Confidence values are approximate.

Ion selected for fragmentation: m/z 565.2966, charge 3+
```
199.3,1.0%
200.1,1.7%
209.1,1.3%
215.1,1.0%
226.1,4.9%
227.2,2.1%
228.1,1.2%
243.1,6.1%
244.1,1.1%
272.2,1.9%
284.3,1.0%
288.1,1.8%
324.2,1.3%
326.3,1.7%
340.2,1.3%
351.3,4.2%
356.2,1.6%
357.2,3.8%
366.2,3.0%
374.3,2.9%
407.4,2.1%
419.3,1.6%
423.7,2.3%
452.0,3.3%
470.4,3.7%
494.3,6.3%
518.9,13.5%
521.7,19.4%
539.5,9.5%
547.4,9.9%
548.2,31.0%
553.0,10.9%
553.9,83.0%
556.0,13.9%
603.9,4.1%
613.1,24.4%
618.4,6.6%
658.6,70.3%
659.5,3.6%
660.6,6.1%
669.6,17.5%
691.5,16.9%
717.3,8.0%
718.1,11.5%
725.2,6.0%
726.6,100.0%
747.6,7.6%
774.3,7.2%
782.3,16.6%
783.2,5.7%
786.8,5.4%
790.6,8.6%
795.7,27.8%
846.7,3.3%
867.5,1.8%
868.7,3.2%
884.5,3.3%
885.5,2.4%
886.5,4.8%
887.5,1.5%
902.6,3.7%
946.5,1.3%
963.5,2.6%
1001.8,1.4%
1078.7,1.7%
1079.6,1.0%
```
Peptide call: NQNISYKDLEDKVK
Chance of being right: 99%
Modified residues: none
Formula: C73H120N20O26
Error: -0.2 ppm
Intensity explained: 31%
Protein match: 65 kDa membrane protein (NWMN_1872, A6QIG2)
Precursor neutral mass: 1692.868 Da
Explained peaks: [(226.1, "b2-NH3"), (243.1, "b2"), (366.2, "y6^2"), (374.3, "y3"), (423.7, "y7^2"), (470.4, "b4"), (521.7, "y13-H2O^3 or y13-NH3^3"), (613.1, "y10^2"), (618.4, "y5"), (669.6, "y11^2"), (726.6, "y12^2"), (790.6, "y13^2"), (963.5, "b8")]

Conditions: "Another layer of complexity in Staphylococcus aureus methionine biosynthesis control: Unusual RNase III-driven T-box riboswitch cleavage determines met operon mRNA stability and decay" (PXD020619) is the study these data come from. The sample was sourced from Staphylococcus aureus subsp. aureus str. Newman. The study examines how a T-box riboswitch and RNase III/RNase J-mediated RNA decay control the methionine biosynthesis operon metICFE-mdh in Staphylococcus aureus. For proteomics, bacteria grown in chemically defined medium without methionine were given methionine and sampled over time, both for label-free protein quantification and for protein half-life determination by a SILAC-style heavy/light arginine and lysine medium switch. The sample: strain: Newman; material: cells; medium: chemically defined medium without methionine; treatment: methionine addition after methionine deprivation; dose: 10 mM methionine. Digestion: trypsin. Fragments were measured at unit resolution, so match them within 0.5 m/z.